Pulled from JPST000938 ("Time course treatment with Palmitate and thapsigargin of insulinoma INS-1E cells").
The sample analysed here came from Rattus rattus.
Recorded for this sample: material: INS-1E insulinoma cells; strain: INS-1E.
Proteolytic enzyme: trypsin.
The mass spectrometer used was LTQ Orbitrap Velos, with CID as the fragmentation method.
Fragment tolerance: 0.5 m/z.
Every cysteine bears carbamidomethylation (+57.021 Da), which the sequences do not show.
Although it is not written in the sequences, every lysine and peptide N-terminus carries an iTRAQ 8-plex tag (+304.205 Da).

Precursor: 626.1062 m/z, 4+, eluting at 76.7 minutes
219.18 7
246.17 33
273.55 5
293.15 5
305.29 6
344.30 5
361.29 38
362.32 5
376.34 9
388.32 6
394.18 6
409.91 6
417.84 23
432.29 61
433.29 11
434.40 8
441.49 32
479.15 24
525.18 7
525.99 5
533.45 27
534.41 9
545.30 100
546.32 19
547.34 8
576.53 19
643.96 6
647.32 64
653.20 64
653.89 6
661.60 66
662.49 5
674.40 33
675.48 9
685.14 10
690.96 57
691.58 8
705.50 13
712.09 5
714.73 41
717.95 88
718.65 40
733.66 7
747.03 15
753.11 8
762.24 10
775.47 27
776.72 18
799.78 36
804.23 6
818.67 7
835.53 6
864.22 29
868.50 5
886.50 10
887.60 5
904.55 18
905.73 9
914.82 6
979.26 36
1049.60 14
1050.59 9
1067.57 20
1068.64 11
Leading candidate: ELTGLKALYETELADAR
Certainty: 0.99
Other candidates: none close
Molecular formula: C97[13C]14H185N27[15N]2O35
Bonds covered: 11 of 16
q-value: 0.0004
Residues whose order the peaks leave open: E1-G4, K6-A7, A16-R17
Interpreted peaks: y2 (246.17), y3 (361.29), y4 (432.29), y5 (545.30), y6 (674.40), y7 (775.47), y7 2+ (388.32), y8 (904.55), y9 (1067.57), b4 (705.50), b5 (818.67), b7 2+ (661.60), b8 2+ (717.95), b9 2+ (799.78), b10 2+ (864.22), b11 2+ (914.82), b12 2+ (979.26), y8-H2O (886.50), y9-H2O (1049.60), y3 isotope (362.32), y4 isotope (433.29), y5 isotope (546.32), y6 isotope (675.48), y8-H2O isotope (887.60), y8 isotope (905.73), y9-H2O isotope (1050.59), y9 isotope (1068.64)